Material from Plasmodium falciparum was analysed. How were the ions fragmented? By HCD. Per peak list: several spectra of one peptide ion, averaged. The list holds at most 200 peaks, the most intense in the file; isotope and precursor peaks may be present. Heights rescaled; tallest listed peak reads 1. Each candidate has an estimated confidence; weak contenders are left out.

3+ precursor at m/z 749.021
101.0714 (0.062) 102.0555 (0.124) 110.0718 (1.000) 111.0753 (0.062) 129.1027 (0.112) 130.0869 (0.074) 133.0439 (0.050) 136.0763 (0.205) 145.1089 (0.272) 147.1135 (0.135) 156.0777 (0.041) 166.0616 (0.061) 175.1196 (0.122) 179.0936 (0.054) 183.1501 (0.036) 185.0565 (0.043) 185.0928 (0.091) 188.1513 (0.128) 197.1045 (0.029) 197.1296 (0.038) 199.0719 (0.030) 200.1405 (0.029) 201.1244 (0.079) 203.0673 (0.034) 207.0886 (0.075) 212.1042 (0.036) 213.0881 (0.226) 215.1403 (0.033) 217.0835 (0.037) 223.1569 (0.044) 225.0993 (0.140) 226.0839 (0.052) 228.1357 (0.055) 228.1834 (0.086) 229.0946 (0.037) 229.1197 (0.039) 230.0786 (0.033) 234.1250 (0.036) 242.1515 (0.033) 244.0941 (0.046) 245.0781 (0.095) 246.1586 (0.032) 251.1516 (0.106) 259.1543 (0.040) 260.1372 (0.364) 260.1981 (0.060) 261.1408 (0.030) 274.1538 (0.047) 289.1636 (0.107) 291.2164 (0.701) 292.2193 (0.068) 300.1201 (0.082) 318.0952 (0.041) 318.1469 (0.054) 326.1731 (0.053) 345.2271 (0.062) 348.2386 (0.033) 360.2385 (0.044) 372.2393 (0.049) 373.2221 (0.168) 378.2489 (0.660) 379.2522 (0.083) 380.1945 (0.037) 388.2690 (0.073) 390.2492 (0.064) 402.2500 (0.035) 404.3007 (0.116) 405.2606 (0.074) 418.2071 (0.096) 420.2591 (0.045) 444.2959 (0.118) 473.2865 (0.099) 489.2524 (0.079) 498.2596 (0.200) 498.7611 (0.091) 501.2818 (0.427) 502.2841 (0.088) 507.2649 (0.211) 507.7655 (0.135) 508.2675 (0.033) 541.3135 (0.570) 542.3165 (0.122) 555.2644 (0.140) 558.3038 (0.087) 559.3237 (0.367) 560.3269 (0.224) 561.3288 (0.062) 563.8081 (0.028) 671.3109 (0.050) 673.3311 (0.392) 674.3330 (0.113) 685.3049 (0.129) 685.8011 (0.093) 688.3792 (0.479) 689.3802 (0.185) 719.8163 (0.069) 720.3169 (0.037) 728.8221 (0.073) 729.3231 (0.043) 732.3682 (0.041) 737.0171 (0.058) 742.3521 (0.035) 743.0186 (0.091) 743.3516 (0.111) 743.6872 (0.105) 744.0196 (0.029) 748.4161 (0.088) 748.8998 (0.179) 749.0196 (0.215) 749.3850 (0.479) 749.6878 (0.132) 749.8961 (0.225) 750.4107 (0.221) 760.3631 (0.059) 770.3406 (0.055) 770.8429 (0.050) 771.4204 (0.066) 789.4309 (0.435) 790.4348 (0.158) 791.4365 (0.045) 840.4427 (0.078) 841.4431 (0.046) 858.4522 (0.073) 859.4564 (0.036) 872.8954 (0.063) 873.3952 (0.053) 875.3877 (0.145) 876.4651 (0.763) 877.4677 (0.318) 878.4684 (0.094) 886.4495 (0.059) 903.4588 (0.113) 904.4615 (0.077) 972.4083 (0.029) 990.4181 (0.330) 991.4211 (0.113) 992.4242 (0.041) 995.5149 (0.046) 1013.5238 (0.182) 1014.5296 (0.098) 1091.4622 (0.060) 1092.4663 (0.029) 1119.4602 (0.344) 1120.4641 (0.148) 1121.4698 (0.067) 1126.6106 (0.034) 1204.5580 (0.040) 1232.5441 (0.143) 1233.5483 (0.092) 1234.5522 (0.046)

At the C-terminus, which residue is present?
K (lysine).

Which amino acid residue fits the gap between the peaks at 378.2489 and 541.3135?
The gap amounts to 163.0646; the matching residue is tyrosine (Y) at residue mass 163.0633.

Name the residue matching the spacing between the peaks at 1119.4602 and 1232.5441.
The spacing comes out at 113.0839. That corresponds to leucine or isoleucine (L/I), residue mass 113.0841.

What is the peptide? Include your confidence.
(itraq4)-DLQGDSDDELHSTFYSK(itraq4)
P(correct): 99%

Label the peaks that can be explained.
291.2164 [y1] | 378.2489 [y2] | 541.3135 [y3] | 688.3792 [y4] | 789.4309 [y5] | 876.4651 [y6] | 1013.5238 [y7] | 507.2649 [y7^2] | 1126.6106 [y8] | 563.8081 [y8^2] | 872.8954 [y14^2] | 260.1372 [b1] | 373.2221 [b2] | 501.2818 [b3] | 558.3038 [b4] | 673.3311 [b5] | 760.3631 [b6] | 875.3877 [b7] | 990.4181 [b8] | 1119.4602 [b9] | 1232.5441 [b10] | 685.3049 [b11^2] | 728.8221 [b12^2] | 360.2385 [y2-H2O] | 771.4204 [y5-H2O] | 858.4522 [y6-H2O] | 995.5149 [y7-H2O] | 498.2596 [y7-H2O^2] | 742.3521 [b6-H2O] | 972.4083 [b8-H2O] | 719.8163 [b12-H2O^2] | 770.3406 [b13-H2O^2] | 345.2271 [a2] | 473.2865 [a3] | 732.3682 [a6] | 1091.4622 [a9] | 1204.5580 [a10] | 743.0186 [parent-H2O^3] | 749.0196 [parent^3] | 185.0565 [internal DS-H2O] | 197.1045 [internal HS-CO] | 203.0673 [internal DS] | 207.0886 [internal HS-H2O] | 217.0835 [internal DE-CO] | 223.1569 [internal LH-CO] | 225.0993 [internal HS] | 242.1515 [internal LQ] | 245.0781 [internal DE] | 251.1516 [internal LH] | 318.0952 [internal DSD] | 380.1945 [internal ELH] | 101.0714 [immonium Q] | 102.0555 [immonium E] | 110.0718 [immonium H] | 136.0763 [immonium Y] | 145.1089 [tag ion] | 111.0753 [immonium H iso1] | 261.1408 [b1 iso1] | 292.2193 [y1 iso1] | 379.2522 [y2 iso1] | 498.7611 [y7-H2O^2 iso1] | 502.2841 [b3 iso1] | 507.7655 [y7^2 iso1] | 508.2675 [y7^2 iso2] | 542.3165 [y3 iso1] | 674.3330 [b5 iso1] | 685.8011 [b11^2 iso1] | 689.3802 [y4 iso1] | 720.3169 [b12-H2O^2 iso1] | 729.3231 [b12^2 iso1] | 743.3516 [parent-H2O^3 iso1] | 743.6872 [parent-H2O^3 iso2] | 744.0196 [parent-H2O^3 iso3] | 770.8429 [b13-H2O^2 iso1] | 790.4348 [y5 iso1] | 791.4365 [y5 iso2] | 859.4564 [y6-H2O iso1] | 873.3952 [y14^2 iso1] | 877.4677 [y6 iso1] | 878.4684 [y6 iso2] | 991.4211 [b8 iso1] | 992.4242 [b8 iso2] | 1014.5296 [y7 iso1] | 1092.4663 [a9 iso1] | 1120.4641 [b9 iso1] | 1121.4698 [b9 iso2] | 1233.5483 [b10 iso1] | 1234.5522 [b10 iso2]

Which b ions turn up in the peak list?
b1, b2, b3, b4, b5, b6, b7, b8, b9, b10, b11 and b12.

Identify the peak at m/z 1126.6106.
The signal at m/z 1126.6106 is annotated y8: the last 8 residues (LHSTFYSK), charge 1+.

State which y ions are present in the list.
y1, y2, y3, y4, y5, y6, y7, y8 and y14.